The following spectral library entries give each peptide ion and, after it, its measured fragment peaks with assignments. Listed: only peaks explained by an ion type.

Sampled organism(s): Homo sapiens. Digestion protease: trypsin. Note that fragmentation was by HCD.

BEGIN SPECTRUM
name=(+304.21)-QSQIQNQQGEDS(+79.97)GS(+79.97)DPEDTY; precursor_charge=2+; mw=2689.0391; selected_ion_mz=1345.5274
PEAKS
(199.108,24) [internal-PE-CO]
(217.082,9) [internal-DT]
(227.102,28) [internal-PE]
(305.214,13) [tag ion]
(342.129,45) [internal-DPE]
(405.277,9) [a1]
(433.272,57) [b1]
(443.176,20) [internal-PEDT]
(520.304,31) [b2]
(606.239,37) [y5-H2O]
(620.368,26) [a3]
(624.250,58) [y5]
(630.351,13) [b3-H2O]
(648.363,100) [b3]
(733.451,26) [a4]
(761.446,83) [b4]
(889.504,65) [b5]
(1003.547,43) [b6]
(1131.606,45) [b7]
(1242.636,15) [b8-NH3]
(1259.663,43) [b8]
(1316.684,10) [b9]
(1428.699,10) [b10-NH3]
(1445.728,24) [b10]
END SPECTRUM
ID confidence: high
Alternatives: (+304.21)-QSQIQNQQGEDS(+79.97)GSDPEDT(+79.97)Y [very low]

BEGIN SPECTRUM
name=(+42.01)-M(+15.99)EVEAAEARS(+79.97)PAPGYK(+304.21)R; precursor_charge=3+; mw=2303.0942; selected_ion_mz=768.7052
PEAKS
(175.119,35) [y1]
(190.053,80) [b1]
(255.097,40) [b2-CH4SO]
(319.095,26) [b2]
(354.166,17) [b3-CH4SO]
(462.782,44) [y5 2+]
(546.827,100) [y7 2+]
(736.045,84) [prec-H3PO4 3+]
(747.370,43) [prec-CH4SO 3+]
(794.947,13) [y12-H3PO4 2+]
(830.464,17) [y13-H3PO4 2+]
(894.985,35) [y14-H3PO4 2+]
(993.504,21) [y15 2+]
(994.005,44) [y15 2+ isotope]
(1092.647,18) [y7]
(1114.479,18) [b10-H3PO4]
END SPECTRUM
ID confidence: very high

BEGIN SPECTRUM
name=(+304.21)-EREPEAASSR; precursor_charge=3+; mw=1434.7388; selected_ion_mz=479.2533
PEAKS
(158.092,46) [y1-NH3]
(175.119,100) [y1]
(199.108,16) [internal-EP-CO]
(227.103,14) [internal-EP]
(245.124,21) [y2-NH3]
(295.683,14) [b2 2+]
(298.139,15) [internal-PEA]
(305.214,27) [tag ion]
(332.156,17) [y3-NH3]
(420.219,23) [y4]
(434.257,12) [b1]
(473.249,23) [b5 2+]
(491.256,57) [y5]
(501.750,16) [y9 2+]
(508.769,16) [b6 2+]
(573.330,17) [b2-NH3]
(587.805,12) [b8 2+]
(620.297,16) [y6]
(702.372,28) [b3-NH3]
(717.350,85) [y7]
(828.385,14) [y8-H2O]
(846.392,25) [y8]
END SPECTRUM
ID confidence: very high